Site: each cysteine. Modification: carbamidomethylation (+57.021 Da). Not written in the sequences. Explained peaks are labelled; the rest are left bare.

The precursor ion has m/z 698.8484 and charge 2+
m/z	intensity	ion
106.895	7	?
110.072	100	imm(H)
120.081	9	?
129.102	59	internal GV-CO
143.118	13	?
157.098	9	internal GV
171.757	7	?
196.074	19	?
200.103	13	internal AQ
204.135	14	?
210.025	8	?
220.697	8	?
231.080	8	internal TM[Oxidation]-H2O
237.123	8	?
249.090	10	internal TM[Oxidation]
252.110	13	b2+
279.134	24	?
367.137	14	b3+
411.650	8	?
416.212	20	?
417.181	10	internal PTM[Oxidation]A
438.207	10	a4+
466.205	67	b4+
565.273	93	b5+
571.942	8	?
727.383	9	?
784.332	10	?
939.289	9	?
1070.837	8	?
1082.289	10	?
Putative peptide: HNDVVPTM[Oxidation]AQGVL, probability 30%; else HNDVVPTM[Oxidation]AQGVI, probability 30%
Leucine and isoleucine cannot be told apart here.

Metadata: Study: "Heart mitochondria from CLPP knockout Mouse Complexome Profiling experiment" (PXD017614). Species of origin: Mus musculus. Sample details: material: heart mitochondria; extract: digitonin, BN-PAGE gel slices. Proteolysis was carried out with trypsin. MS used: Q Exactive. Peaks come from MaxQuant's processed lists, in which most multiply charged fragments are given as 1+.